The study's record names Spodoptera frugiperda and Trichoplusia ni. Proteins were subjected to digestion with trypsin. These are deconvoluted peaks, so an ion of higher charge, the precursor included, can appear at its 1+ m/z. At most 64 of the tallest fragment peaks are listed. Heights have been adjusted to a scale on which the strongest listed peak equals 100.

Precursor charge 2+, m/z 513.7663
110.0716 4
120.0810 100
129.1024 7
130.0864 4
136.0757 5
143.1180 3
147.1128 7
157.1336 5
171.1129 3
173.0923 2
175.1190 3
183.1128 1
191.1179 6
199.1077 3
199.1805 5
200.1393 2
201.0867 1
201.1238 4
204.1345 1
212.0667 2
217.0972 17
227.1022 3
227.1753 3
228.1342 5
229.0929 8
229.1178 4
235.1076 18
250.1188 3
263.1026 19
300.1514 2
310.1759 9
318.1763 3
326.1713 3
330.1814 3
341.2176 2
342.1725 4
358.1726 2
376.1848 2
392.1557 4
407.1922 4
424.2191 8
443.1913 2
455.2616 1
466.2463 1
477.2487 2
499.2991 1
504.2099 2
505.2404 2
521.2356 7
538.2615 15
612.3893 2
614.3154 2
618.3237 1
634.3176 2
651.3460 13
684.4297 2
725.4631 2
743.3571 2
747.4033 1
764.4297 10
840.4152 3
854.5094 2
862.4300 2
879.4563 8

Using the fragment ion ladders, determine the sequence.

Converting the precursor at m/z 513.7663 (2+) to neutral mass gives 1025.518 Da.

Start at 19.018 (water plus a proton) and follow the y series from the C-terminus:
y1 147.1128: +128.0950 = K
y2 310.1759: +163.0631 = Y
y3 424.2191: +114.0432 = N
y4 538.2615: +114.0424 = N
y5 651.3460: +113.0845 = L/I
y6 764.4297: +113.0837 = L/I
y7 879.4563: +115.0266 = D
End of the y ladder to MH+: 147.07 = F

b series, read from the N-terminus, starting from a proton (1.007):
b2 263.1026: +262.0953 = a gap that may be D + F, or M + M (this step gives no order)
b3 376.1848: +113.0822 = L/I

Answer: the peptide is FDLLNNYK, with calculated mass 1025.518 Da. The ladders do not distinguish L from I.

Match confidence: confident
Peak annotations: 147.1128 y1; 310.1759 y2; 424.2191 y3; 538.2615 y4; 651.3460 y5; 764.4297 y6; 879.4563 y7; 263.1026 b2; 376.1848 b3; 129.1024 y1-H2O; 130.0864 y1-NH3; 407.1922 y3-NH3; 521.2356 y4-NH3; 634.3176 y5-NH3; 747.4033 y6-NH3; 862.4300 y7-NH3; 358.1726 b3-H2O; 235.1076 a2; 199.1805 internal-LL-CO; 200.1393 internal-LN-CO; 201.1238 internal-DL-CO; 227.1753 internal-LL; 228.1342 internal-LN; 229.0929 internal-NN; 229.1178 internal-DL; 341.2176 internal-LLN; 392.1557 internal-NNY; 455.2616 internal-LLNN; 505.2404 internal-LNNY; 120.0810 imm. F; 136.0757 imm. Y